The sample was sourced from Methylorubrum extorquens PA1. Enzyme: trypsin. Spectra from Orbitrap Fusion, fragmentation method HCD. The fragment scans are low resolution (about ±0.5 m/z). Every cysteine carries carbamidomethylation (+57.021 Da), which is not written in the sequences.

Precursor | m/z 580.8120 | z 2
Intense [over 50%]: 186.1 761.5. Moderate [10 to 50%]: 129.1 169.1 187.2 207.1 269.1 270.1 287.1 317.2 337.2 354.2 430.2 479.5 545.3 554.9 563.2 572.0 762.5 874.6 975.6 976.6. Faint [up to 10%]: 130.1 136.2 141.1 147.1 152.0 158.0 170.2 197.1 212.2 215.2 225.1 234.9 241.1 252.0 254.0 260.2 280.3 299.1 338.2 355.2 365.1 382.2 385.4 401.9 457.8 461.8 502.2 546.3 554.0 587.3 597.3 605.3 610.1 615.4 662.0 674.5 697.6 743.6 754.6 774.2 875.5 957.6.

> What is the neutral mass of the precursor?
1159.609 Da, from (m/z − 1.00728) × 2.

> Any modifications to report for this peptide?
The answer is no.

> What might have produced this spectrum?
1) GQTISEDLGIK (prob. 99%)

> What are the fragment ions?
ion	m/z
y1-H2O	129.1
y1	147.1
b2-NH3	169.1
b2	186.1
y2	260.2
b3-H2O	269.1
b3	287.1
y3	317.2
b4-H2O	382.2
y4	430.2
y9-H2O++	479.5
y5	545.3
y5 isotope	546.3
p-H2O++	572.0
y6	674.5
y7	761.5
y7 isotope	762.5
y8	874.6
y8 isotope	875.5
y9-H2O	957.6
y9	975.6
y9 isotope	976.6

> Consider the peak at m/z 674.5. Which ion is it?
Ion y6 is the peak at m/z 674.5: the last 6 residues (EDLGIK), charge 1+.